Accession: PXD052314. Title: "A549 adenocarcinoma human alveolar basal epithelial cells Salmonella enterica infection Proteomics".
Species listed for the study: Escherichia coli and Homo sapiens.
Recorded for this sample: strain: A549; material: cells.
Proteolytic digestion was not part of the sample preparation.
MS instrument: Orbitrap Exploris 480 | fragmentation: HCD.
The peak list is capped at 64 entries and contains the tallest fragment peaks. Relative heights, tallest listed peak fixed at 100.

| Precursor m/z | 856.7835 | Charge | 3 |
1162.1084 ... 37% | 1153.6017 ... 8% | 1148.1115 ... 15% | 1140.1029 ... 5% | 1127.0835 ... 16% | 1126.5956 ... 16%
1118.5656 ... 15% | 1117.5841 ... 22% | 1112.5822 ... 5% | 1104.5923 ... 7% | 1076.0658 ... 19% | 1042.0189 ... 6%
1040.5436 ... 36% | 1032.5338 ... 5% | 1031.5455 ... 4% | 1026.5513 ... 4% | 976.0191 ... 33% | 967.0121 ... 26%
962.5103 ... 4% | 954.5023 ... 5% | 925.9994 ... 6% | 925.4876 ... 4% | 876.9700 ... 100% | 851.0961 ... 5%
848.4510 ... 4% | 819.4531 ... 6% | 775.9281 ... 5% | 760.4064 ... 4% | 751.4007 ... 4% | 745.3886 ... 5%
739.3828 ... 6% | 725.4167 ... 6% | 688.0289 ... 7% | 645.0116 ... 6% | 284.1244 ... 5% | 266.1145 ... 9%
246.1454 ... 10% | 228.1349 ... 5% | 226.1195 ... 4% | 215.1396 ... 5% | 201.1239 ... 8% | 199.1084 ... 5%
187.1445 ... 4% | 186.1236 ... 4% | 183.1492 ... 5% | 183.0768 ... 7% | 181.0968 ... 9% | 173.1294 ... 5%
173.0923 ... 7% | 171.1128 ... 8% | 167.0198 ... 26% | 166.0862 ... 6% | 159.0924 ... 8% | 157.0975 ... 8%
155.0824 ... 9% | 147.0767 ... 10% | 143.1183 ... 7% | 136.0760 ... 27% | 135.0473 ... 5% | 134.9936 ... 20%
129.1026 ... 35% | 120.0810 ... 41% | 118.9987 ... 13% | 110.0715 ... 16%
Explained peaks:
147.0767  y2 +GA
246.1454  y3 +V
725.4167  b12++
775.9281  b13++ +T
819.4531  b14++ +S
876.9700  b15++ +D
925.4876  b16++ +P
976.0191  b17++ +T
1040.5436  b18++ +E
1076.0658  b19++ +A
1126.5956  b20++ +T
1162.1084  b21++ +A
228.1349  y3-H2O
967.0121  b17-H2O++
1031.5455  b18-H2O++
1117.5841  b20-H2O++
1153.6017  b21-NH3++
851.0961  prec-NH3+++
129.1026  internal VG-CO
143.1183  internal AV-CO
155.0824  internal AT-H2O
157.0975  internal VG
171.1128  internal AV
173.0923  internal AT
181.0968  internal PT-H2O
187.1445  internal IT-CO
199.1084  internal PT
215.1396  internal IT
120.0810  immonium F
Match: (pyro)-QLFEELRRLAPITSDPTEATAVGA
Confidence: high
Modifications: cyclisation to pyroglutamate on the N-terminus
Calculated monoisotopic mass: 2567.3231 Da
Error: +2.2 ppm
Share of listed intensity explained: 62%
Backbone bonds with an ion: 11 of 23
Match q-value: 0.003
Order not fixed by the main ion series: Q1-I12, G23-A24